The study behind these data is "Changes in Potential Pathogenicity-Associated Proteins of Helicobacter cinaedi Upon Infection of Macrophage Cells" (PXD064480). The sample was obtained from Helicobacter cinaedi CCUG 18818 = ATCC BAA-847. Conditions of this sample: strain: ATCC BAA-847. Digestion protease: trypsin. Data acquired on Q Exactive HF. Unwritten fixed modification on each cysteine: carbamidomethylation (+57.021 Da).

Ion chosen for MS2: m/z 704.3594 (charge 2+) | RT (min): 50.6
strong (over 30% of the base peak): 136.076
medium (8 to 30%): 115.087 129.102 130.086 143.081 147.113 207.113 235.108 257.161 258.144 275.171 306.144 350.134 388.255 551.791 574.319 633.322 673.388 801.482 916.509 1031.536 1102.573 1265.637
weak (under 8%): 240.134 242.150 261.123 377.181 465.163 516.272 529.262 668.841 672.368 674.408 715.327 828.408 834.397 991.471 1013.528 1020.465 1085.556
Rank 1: AAYADDKVGELQK
Conf.: very high
Lower-ranked matches: none
Calculated mass: 1406.7042 Da
Share of listed intensity explained: 92%
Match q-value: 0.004
Peptide ends: one end was not made by the enzyme
Peak annotations: 115.09 a2, 129.10 y1-18, 130.09 y1-17, 136.08 imm Y, 143.08 b2, 147.11 y1, 207.11 int(AY-28), 235.11 int(AY), 242.15 int(LQ), 257.16 y2-18, 258.14 y2-17, 275.17 y2, 306.14 b3, 350.13 int(YAD), 377.18 b4, 388.26 y3, 465.16 int(YADD), 516.27 y9^2+, 551.79 y10^2+, 574.32 y5, 633.32 y11^2+, 668.84 y12^2+, 673.39 y6, 801.48 y7, 834.40 b8, 916.51 y8, 1013.53 y9-18, 1020.47 b10, 1031.54 y9, 1085.56 y10-17, 1102.57 y10, 1265.64 y11